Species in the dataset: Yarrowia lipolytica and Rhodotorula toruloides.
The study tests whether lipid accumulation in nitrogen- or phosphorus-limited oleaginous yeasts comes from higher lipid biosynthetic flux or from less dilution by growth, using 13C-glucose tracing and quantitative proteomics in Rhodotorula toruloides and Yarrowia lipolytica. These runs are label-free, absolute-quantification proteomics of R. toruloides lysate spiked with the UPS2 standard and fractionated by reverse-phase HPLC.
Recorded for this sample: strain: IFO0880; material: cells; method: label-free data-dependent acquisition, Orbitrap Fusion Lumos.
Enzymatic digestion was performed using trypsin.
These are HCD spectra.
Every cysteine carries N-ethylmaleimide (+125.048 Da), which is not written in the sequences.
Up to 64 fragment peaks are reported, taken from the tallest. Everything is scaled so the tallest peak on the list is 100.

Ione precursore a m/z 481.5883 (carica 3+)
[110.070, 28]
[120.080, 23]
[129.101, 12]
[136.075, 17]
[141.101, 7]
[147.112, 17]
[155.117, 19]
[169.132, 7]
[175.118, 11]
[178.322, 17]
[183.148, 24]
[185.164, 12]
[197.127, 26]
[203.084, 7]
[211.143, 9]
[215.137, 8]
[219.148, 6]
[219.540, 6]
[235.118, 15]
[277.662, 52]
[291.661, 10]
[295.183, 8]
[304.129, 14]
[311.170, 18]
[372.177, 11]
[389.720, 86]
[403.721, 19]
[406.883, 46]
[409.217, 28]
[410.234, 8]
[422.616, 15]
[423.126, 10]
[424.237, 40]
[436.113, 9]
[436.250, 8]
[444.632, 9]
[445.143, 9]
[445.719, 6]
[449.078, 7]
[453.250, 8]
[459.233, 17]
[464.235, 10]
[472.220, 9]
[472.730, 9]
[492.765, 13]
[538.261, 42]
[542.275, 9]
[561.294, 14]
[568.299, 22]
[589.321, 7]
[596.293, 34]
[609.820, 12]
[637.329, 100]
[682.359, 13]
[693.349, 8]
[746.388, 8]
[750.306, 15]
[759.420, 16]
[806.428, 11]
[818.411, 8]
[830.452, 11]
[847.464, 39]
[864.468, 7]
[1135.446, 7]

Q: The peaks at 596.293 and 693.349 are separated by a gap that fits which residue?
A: Taking the difference yields 97.056, in agreement with proline (P), residue mass 97.053.

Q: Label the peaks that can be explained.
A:
175.118 → y1
409.217 → y3
538.261 → y4
637.329 → y5
847.464 → y7
424.237 → y7²⁺
492.765 → y8²⁺
561.294 → y9²⁺
609.820 → y10²⁺
406.883 → y10³⁺
459.233 → b4
596.293 → b5
693.349 → b6
806.428 → b7
403.721 → b7²⁺
453.250 → b8²⁺
197.127 → a2
568.299 → a5
183.148 → int. LP-CO
211.143 → int. LP
235.118 → int. PH
372.177 → int. PHH
110.070 → immonium H
136.075 → immonium Y

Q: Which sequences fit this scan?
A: (-17.03)-QLPHHPIVEYAR
Match probability: 0.99